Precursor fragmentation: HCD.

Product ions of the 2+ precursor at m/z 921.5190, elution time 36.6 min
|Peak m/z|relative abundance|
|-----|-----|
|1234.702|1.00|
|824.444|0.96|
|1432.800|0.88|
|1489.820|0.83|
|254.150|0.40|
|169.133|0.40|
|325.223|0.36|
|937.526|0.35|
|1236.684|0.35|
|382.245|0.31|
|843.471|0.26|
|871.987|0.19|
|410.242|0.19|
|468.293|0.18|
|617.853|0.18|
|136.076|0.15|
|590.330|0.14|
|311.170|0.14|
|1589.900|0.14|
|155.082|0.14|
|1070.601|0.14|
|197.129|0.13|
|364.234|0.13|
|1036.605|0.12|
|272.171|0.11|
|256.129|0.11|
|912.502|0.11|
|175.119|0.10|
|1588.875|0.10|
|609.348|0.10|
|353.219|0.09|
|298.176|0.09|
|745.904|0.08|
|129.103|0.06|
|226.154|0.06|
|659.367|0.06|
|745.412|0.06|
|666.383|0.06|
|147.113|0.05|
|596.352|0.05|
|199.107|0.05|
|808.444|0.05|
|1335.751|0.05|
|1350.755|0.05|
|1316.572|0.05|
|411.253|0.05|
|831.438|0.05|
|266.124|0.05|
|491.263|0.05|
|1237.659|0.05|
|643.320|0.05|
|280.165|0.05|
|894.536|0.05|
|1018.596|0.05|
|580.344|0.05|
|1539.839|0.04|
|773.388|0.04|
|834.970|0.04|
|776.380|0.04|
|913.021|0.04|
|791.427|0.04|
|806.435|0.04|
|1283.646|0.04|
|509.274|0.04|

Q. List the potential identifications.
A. VGPVGPTPTVLPMGAPVPR
Confidence in the match: 99%

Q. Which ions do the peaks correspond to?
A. 129.10 a2+, 155.08 internal-GP, 169.13 internal-PV-CO, 175.12 y1+, 197.13 internal-PV, 199.11 internal-PT, 226.15 a3+, 254.15 b3+, 256.13 internal-GPT, 272.17 y2+, 280.17 internal-PTV-H2O, 298.18 internal-PTV, 311.17 internal-GPVG, 325.22 a4+, 353.22 b4+, 382.25 a5+, 410.24 b5+, 468.29 y4+, 590.33 b7-H2O+, 596.35 y6+, 609.35 y12-NH3++, 617.85 y12++, 659.37 y13-H2O++, 745.41 y15++, 806.44 b9+, 824.44 y8+, 834.97 y17-NH3++, 843.47 y17++, 871.99 y18++, 912.50 precursor-H2O++, 937.53 y9+, 1018.60 b11+, 1036.61 y10+, 1234.70 y12+, 1335.75 y13+, 1432.80 y14+, 1489.82 y15+, 1588.88 y16+

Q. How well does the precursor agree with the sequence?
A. The calculated m/z comes out at 921.5189, for an error of +0.1 ppm.

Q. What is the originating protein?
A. Splicing factor 3B subunit 2 (SF3B2, Q13435), residues 227 to 245.

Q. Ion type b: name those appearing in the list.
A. b3, b4, b5, b9 and b11.